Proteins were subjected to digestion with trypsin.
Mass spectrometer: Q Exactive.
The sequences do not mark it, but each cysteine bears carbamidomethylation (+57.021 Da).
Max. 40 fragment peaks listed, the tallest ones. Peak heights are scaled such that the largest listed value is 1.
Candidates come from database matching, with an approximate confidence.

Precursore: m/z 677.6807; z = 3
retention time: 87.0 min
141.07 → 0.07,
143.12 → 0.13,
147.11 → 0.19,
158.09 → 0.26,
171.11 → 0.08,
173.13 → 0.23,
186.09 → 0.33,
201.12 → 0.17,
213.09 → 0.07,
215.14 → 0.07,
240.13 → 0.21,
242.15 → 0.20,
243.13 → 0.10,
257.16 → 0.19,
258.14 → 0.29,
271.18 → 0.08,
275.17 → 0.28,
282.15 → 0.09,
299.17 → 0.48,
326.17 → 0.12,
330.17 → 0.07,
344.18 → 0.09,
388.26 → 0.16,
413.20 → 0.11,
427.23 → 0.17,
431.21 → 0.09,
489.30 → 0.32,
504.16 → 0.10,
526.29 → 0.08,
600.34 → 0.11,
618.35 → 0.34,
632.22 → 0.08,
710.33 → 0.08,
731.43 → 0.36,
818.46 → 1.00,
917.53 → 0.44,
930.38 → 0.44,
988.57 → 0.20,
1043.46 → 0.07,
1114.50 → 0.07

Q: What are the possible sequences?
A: NALQSEGDDLAVSLETLQK (99%)

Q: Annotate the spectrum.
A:
int. AV-CO	143.12
y1	147.11
a2	158.09
int. AV	171.11
int. SL-CO	173.13
b2	186.09
int. SL	201.12
int. TL	215.14
int. LQ	242.15
int. LE	243.13
y2-H2O	257.16
y2-NH3	258.14
a3	271.18
y2	275.17
b3-NH3	282.15
b3	299.17
int. LET-H2O	326.17
int. SLE	330.17
int. LET	344.18
y3	388.26
b4	427.23
int. SLET	431.21
y4	489.30
y5-H2O	600.34
y5	618.35
y6	731.43
y7	818.46
y8	917.53
b9	930.38
y9	988.57
b10	1043.46
b11	1114.50

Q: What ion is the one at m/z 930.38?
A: m/z 930.38 corresponds to b9, i.e. the first 9 residues (NALQSEGDD), charge 1+.

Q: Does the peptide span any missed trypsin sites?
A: None.

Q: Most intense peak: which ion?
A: Peak m/z 818.46 -> y7: the last 7 residues (SLETLQK), charge 1+.

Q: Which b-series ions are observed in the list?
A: b2, b3, b4, b9, b10 and b11.